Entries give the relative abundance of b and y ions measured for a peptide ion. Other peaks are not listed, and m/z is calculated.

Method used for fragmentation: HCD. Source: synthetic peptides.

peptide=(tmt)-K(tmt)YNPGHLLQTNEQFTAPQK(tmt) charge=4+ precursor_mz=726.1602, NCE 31
301.197	40	y3++
336.716	3	y4++
376.276	33	y1
432.771	3	b3++
503.970	7	b9+++
504.334	10	y2
575.666	3	b11+++
578.337	10	b6++
601.387	100	y3
618.681	23	b12+++
634.879	13	b7++
661.367	40	b13+++
672.424	23	y4
691.421	17	b8++
710.390	63	b14+++
744.072	7	b15+++
755.451	17	b9++
773.472	17	y5
805.975	7	b10++
862.996	7	b11++
920.540	10	y6
927.517	27	b12++
991.547	13	b13++
1065.081	7	b14++
1115.605	7	b15++

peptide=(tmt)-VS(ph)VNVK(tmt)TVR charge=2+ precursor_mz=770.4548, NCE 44
175.119	100	y1
274.187	21	y2
329.239	63	b1
375.235	16	y3
522.840	7	y7++
732.493	11	y4
831.561	9	y5
945.604	15	y6
1044.673	16	y7

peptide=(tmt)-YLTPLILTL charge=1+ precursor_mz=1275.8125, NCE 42
233.150	2	y2
393.234	100	b1
506.318	45	b2
607.365	26	b3
704.418	1	b4
817.502	4	b5

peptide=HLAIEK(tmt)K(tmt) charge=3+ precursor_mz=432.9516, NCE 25
251.150	26	b2
322.187	2	b3
367.270	2	y2++
376.276	3	y1
431.792	7	y3++
488.334	13	y4++
523.852	100	y5++
580.394	40	y6++

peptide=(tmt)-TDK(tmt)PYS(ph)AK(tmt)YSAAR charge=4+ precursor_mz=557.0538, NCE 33
175.119	10	y1
402.255	8	b3++
404.225	2	y4
446.245	9	b2
462.777	2	y6++
498.295	21	y7++
532.313	100	b5++
553.642	5	b8+++
593.990	4	y11+++
607.997	1	b9+++
684.365	4	b12+++
711.853	1	y10++

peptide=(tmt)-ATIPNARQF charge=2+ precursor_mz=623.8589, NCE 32
166.086	6	y1
294.145	9	y2
301.207	25	b1
402.255	38	b2
477.290	88	b7++
515.339	100	b3
521.283	6	y4
541.319	25	b8++
726.435	25	b5
732.379	78	y6
797.472	25	b6
845.463	19	y7
946.510	53	y8

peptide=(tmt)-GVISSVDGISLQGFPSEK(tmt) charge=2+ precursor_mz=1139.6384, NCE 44
287.192	79	b1
376.276	46	y1
386.260	100	b2
499.344	44	b3
505.318	14	y2
586.376	39	b4
592.350	7	y3
673.408	34	b5
689.403	62	y4
772.477	13	b6
836.472	4	y5
887.504	45	b7
893.493	9	y6
944.525	37	b8
1057.609	11	b9
1144.641	7	b10
1385.784	2	b12

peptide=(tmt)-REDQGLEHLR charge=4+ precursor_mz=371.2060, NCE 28
175.119	18	y1
193.639	1	b1++
213.135	40	y3++
258.161	2	b2++
277.656	4	y4++
288.203	51	y2
315.674	50	b3++
334.198	3	y5++
362.709	6	y6++
379.703	17	b4++
398.874	12	b8+++
408.214	100	b5++
425.262	45	y3
426.738	2	y7++
436.568	2	b9+++
464.756	53	b6++
529.277	60	b7++
554.305	15	y4
597.807	3	b8++
630.341	3	b3
667.389	1	y5
724.410	1	y6
815.421	2	b5

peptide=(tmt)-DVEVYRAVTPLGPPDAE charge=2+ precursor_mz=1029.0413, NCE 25
345.197	15	b1
431.177	3	y4
444.266	9	b2
528.230	46	y5
573.308	13	b3
585.251	26	y6
631.851	3	b9++
672.377	9	b4
698.336	1	y7
736.919	11	b11++
765.430	12	b12++
795.388	54	y8
813.956	14	b13++
835.440	5	b5
862.483	2	b14++
896.436	21	y9
919.996	100	b15++
955.515	28	b16++
991.541	6	b6
1066.542	2	y11
1161.646	14	b8
1222.643	4	y12
1262.694	25	b9
1385.706	3	y13
1472.831	6	b11
1484.774	2	y14
1529.853	7	b12
1613.817	1	y15
1712.885	2	y16

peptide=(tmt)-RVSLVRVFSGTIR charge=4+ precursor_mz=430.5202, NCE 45
175.119	100	y1
193.639	19	b1++
243.174	4	b2++
286.690	19	b3++
288.203	16	y2
314.213	11	b6+++
343.232	22	b4++
347.236	5	b7+++
386.271	8	b1
389.251	10	y3
392.766	27	b5++
425.270	3	b9+++
446.272	34	y4
517.809	9	y9++
520.351	4	b7++
533.304	48	y5
572.372	6	b3
574.351	8	y10++
617.867	11	y11++
665.911	5	b10++
680.373	23	y6
685.456	12	b4
779.441	12	y7
784.524	8	b5

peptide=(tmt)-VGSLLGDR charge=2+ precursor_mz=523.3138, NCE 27
175.119	100	y1
290.146	1	y2
329.239	19	b1
347.167	3	y3
386.260	2	b2
460.251	3	y4
473.292	5	b3
573.336	1	y5
586.376	12	b4
699.460	11	b5
717.389	11	y7
756.482	3	b6
871.509	31	b7